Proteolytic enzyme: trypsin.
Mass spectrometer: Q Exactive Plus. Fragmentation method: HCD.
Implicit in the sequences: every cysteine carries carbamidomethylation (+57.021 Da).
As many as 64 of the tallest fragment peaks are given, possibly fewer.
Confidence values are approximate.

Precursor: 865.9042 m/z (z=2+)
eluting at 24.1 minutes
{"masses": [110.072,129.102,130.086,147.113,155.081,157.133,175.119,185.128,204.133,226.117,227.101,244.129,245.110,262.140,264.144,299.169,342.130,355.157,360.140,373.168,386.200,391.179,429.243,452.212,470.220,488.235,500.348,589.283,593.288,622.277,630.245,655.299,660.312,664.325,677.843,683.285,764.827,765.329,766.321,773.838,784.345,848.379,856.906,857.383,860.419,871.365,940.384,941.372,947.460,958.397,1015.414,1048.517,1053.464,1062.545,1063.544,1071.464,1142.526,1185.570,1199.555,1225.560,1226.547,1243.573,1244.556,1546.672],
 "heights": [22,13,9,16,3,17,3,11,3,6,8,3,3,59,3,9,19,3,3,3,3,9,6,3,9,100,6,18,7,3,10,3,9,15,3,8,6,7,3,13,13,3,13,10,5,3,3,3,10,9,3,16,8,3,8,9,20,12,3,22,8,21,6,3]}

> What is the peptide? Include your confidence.
AINSCHTSSLATPEDK (prob. 99%)

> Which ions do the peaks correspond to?
488.235: y4, 262.140: y2, 1225.560: b12-H2O, 110.072: immonium H, 1243.573: b12, 1142.526: b11, 342.130: internal-PED, 589.283: y5, 157.133: a2, 147.113: y1, 1048.517: y10, 784.345: b7, 856.906: parent-H2O 2+, 129.102: y1-H2O, 773.838: y14 2+, 1185.570: y11, 185.128: b2, 947.460: y9, 857.383: parent-NH3 2+, 130.086: y1-NH3, 660.312: y6, 391.179: y3, 299.169: b3, 958.397: b9, 470.220: y4-H2O, 1226.547: b12-NH3, 1053.464: b10-H2O, 683.285: b6, 227.101: internal-PE, 593.288: y11 2+, 765.329: y14-NH3 2+, 764.827: y14-H2O 2+, 860.419: y8, 386.200: b4, 941.372: b9-NH3, 1546.672: y14, 871.365: b8, 373.168: y3-H2O, 940.384: b9-H2O, 245.110: y2-NH3, 244.129: y2-H2O, 655.299: a6, 766.321: b7-H2O

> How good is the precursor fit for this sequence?
From the calculated m/z, 865.9043, an error of -0.2 ppm follows.

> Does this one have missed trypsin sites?
No missed cleavages.

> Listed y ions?
y1, y2, y3, y4, y5, y6, y8, y9, y10, y11 and y14.

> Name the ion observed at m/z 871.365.
The signal at m/z 871.365 corresponds to b8, namely the first 8 residues (AINSCHTS), charge 1+.